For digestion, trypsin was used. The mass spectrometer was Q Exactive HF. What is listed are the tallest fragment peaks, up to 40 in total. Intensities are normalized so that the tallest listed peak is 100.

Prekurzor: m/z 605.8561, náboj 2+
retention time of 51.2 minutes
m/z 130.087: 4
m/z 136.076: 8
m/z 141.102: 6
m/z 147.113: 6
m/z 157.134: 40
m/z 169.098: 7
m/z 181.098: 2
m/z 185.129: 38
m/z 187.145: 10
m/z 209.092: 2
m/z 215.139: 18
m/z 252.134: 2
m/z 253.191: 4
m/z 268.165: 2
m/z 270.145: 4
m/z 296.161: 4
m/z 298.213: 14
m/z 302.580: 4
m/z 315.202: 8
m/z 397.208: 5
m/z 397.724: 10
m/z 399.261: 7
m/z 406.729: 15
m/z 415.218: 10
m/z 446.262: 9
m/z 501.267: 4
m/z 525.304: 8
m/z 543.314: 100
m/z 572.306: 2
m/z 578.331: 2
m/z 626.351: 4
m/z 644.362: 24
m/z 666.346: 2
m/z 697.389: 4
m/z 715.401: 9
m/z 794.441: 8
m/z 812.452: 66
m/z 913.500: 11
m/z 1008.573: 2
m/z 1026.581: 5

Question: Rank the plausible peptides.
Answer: AILTPATPPTTK
Reliability: firm

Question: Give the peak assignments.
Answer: {"543.314": "y5", "812.452": "y8", "157.134": "a2", "185.129": "b2", "644.362": "y6", "215.139": "internal-LT", "406.729": "y8^2", "298.213": "b3", "913.500": "y9", "187.145": "internal-LT-CO", "397.724": "y8-H2O^2", "446.262": "y4", "715.401": "y7", "794.441": "y8-H2O", "525.304": "y5-H2O", "399.261": "b4", "169.098": "internal-PA", "141.102": "internal-PA-CO", "147.113": "y1", "1026.581": "y10", "397.208": "internal-TPPT", "296.161": "internal-TPP", "626.351": "y6-H2O", "130.087": "y1-NH3", "270.145": "internal-TPA", "697.389": "y7-H2O", "252.134": "internal-TPA-H2O", "1008.573": "y10-H2O"}

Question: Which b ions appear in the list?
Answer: b2, b3 and b4.